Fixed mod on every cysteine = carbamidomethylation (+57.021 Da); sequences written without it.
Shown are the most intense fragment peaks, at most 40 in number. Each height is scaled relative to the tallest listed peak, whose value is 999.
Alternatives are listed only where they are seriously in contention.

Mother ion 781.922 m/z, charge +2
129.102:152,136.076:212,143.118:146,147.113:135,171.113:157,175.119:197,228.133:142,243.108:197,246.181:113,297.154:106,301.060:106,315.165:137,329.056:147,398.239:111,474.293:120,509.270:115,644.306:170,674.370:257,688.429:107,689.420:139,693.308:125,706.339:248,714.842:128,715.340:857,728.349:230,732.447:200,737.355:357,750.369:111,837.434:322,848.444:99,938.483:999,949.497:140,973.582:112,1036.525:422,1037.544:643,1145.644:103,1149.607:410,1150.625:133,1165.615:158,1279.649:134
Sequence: LGLNQVTYAEEVVK, probability 99%
Modified residues: none | Chemical formula: C70H115N17O23 | Calculated mass: 1561.8352 Da | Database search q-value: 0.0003 | From protein: Protein FixA (etfB, D8DYC5) | Position in protein: 141-154 | Protein's organism: Segatella baroniae | Precursor neutral mass: 1561.829 Da
What each peak is: 129.102 y1-H2O | 136.076 imm Y | 143.118 a2 | 147.113 y1 | 171.113 b2 | 228.133 internal LN | 243.108 internal NQ | 246.181 y2 | 398.239 b4 | 474.293 y4 | 509.270 b5-NH3 | 674.370 y6 | 837.434 y7 | 938.483 y8 | 1037.544 y9 | 1165.615 y10 | 1279.649 y11

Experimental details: The sample was prepared from Segatella baroniae B14. Conditions of this sample: strain: B14; material: cells; medium: M2-B. Protease for the digest: trypsin. The peptide ions were fragmented by HCD; the mass spectrometer was Q Exactive HF.